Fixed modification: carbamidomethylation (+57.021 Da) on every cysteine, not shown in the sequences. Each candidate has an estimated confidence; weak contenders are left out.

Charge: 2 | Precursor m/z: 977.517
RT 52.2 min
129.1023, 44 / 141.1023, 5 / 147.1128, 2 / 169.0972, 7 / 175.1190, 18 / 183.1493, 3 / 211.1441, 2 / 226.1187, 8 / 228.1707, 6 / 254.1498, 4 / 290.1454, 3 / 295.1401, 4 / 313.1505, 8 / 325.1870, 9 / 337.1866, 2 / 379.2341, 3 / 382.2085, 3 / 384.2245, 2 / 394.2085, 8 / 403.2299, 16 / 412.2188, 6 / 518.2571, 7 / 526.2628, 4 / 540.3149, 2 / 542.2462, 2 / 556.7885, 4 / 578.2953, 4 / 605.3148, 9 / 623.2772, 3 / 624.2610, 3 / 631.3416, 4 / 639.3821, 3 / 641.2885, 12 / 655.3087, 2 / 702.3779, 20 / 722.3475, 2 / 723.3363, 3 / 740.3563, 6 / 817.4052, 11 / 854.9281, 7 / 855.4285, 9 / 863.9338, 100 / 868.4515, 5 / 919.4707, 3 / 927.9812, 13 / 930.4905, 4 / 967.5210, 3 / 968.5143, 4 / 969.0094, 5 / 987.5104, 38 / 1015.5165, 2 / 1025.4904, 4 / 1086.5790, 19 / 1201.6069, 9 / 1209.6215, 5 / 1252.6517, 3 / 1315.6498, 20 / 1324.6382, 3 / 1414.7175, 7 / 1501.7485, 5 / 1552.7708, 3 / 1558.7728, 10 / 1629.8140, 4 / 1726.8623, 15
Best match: VKPAGSVNDVGLDALDLDR
Assignment confidence: 0.99
Next best: none
Calculated mass: 1953.0167 Da
Intensity explained: 74%
Organism: Mus musculus
Measured neutral mass: 1953.019 Da
Stretches of unproven order: none
Peak identities: 141.1023 is internal PA-CO | 169.0972 is internal PA | 175.1190 is y1+ | 211.1441 is b2-NH3+ | 226.1187 is internal PAG | 228.1707 is b2+ | 290.1454 is y2+ | 313.1505 is internal PAGS | 379.2341 is b4-NH3+ | 403.2299 is y3+ | 412.2188 is internal PAGSV | 518.2571 is y4+ | 526.2628 is internal PAGSVN | 540.3149 is b6+ | 631.3416 is y5+ | 639.3821 is b7+ | 702.3779 is y6+ | 817.4052 is y7+ | 854.9281 is y17-H2O++ | 855.4285 is y17-NH3++ | 863.9338 is y17++ | 868.4515 is b9+ | 919.4707 is y18-NH3++ | 927.9812 is y18++ | 930.4905 is y8+ | 967.5210 is b10+ | 968.5143 is precursor-H2O++ | 969.0094 is precursor-NH3++ | 987.5104 is y9+ | 1086.5790 is y10+ | 1201.6069 is y11+ | 1252.6517 is b13+ | 1315.6498 is y12+ | 1414.7175 is y13+ | 1501.7485 is y14+ | 1558.7728 is y15+ | 1629.8140 is y16+ | 1726.8623 is y17+

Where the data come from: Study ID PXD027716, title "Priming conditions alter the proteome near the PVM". Sample origin: Mus musculus. Conditions of this sample: strain: T. gondii ME49 expressing GFP and luciferase; material: bone marrow-derived dendritic cells; treatment: Toxoplasma gondii infection; time: 2 h post-infection. Protein digestion was performed with trypsin. Setup: Q Exactive HF, HCD.